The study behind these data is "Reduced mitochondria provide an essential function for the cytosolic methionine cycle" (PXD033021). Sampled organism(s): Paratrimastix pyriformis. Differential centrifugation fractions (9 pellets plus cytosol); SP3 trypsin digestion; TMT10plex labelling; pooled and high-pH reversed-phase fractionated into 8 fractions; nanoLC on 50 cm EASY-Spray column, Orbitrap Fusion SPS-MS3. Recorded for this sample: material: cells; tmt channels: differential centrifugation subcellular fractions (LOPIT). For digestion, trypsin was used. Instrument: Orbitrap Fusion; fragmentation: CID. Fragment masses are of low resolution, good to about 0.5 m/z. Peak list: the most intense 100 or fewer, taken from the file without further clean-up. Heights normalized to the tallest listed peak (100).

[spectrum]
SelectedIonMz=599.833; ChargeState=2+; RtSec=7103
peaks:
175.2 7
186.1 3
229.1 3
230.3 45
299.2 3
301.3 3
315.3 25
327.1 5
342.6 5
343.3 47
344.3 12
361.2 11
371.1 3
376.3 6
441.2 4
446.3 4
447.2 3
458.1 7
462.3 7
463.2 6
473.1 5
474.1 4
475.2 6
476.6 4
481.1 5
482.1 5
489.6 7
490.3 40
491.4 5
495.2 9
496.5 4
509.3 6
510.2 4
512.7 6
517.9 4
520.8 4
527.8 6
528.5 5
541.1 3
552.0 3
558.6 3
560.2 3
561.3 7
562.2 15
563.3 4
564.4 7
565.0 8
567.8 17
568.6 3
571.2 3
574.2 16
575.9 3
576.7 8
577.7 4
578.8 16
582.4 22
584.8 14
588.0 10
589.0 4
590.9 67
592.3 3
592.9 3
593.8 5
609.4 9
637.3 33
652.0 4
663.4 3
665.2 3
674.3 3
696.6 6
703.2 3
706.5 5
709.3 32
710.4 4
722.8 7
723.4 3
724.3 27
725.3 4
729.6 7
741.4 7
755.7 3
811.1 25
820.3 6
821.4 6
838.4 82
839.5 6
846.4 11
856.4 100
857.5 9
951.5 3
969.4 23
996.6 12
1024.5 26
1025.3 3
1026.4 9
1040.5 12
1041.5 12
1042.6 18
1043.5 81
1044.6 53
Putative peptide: (tmt)-LFFSNWR (confidence 99%)
Mods: a TMT 6/10/11-plex tag on the N-terminus
Matched intensity: 47%
Organism: Paratrimastix pyriformis
Neutral mass: 1197.651 Da
Order not fixed by the main ion series: none
Marked peaks: 856.4 [y6], 838.4 [b5], 590.9 [precursor-H2O 2+], 343.3 [b1], 490.3 [b2], 637.3 [b3], 709.3 [y5], 724.3 [b4], 1024.5 [b6], 315.3 [a1], 562.2 [y4], 361.2 [y2], 857.5 [y6 iso1], 609.4 [a3], 462.3 [a2], 175.2 [y1], 821.4 [b5-NH3], 839.5 [b5 iso1], 475.2 [y3], 820.3 [b5-H2O], 706.5 [b4-H2O], 491.4 [b2 iso1], 563.3 [y4 iso1], 725.3 [b4 iso1], 710.4 [y5 iso1]